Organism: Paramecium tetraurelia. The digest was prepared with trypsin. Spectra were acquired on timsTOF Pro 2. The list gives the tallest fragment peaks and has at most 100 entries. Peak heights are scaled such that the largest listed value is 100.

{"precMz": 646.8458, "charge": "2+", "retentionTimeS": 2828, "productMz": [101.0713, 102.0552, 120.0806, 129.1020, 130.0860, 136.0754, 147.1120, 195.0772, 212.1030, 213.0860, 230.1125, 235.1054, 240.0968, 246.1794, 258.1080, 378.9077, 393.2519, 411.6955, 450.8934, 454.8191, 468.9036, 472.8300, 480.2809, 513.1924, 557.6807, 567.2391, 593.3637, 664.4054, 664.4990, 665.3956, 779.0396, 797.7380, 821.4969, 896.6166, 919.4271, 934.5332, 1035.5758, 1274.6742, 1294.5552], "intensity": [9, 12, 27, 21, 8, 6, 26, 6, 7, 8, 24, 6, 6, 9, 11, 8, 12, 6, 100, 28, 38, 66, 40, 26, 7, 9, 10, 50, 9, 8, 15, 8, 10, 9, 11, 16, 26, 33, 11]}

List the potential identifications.
QETNGVAISFVK, probability 99%

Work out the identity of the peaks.
147.1120: y1, 246.1794: y2, 393.2519: y3, 480.2809: y4, 593.3637: y5, 664.4054: y6, 934.5332: y9, 1035.5758: y10, 258.1080: b2, 129.1020: y1-H2O, 130.0860: y1-NH3, 240.0968: b2-H2O, 513.1924: b5-NH3, 101.0713: a1, 230.1125: a2, 235.1054: int(SF), 102.0552: imm E, 120.0806: imm F

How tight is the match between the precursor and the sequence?
The calculated m/z comes out at 646.8459, for an error of -0.1 ppm.

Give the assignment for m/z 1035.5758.
Ion: y10. m/z: 1035.5758. Corresponds to the last 10 residues (TNGVAISFVK), charge 1+.

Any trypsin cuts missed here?
Zero missed sites.